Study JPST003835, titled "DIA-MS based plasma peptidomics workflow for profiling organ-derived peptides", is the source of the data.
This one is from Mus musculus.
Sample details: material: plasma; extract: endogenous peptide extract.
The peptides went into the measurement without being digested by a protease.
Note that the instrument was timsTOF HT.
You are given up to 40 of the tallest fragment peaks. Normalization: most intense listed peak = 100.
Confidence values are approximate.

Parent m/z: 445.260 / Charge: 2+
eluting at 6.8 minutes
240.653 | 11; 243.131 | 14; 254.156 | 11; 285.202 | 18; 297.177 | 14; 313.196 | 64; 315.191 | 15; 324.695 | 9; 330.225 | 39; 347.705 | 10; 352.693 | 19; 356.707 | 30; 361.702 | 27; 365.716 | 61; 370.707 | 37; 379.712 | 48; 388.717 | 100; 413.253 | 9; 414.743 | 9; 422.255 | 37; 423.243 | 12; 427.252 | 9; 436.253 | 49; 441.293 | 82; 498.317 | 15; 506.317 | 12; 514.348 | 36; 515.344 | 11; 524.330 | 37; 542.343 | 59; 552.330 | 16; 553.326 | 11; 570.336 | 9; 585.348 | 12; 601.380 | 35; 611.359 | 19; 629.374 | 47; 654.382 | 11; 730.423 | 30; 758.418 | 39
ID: RGVKTSEL 0.95
Modified residues: none; Matched intensity: 55%; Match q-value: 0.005; Protein's organism: Mus musculus; Neutral mass: 888.505 Da; Order not fixed by the main ion series: R1-V3
Annotated peaks: y2-H2O = 243.131, a3 = 285.202, b3 = 313.196, b6++ = 315.191, b7-H2O++ = 370.707, b7++ = 379.712, p-H2O++ = 436.253, b4 = 441.293, a5 = 514.348, b5-H2O = 524.330, b5 = 542.343, a6 = 601.380, b6-H2O = 611.359, b6 = 629.374, a7 = 730.423, b7 = 758.418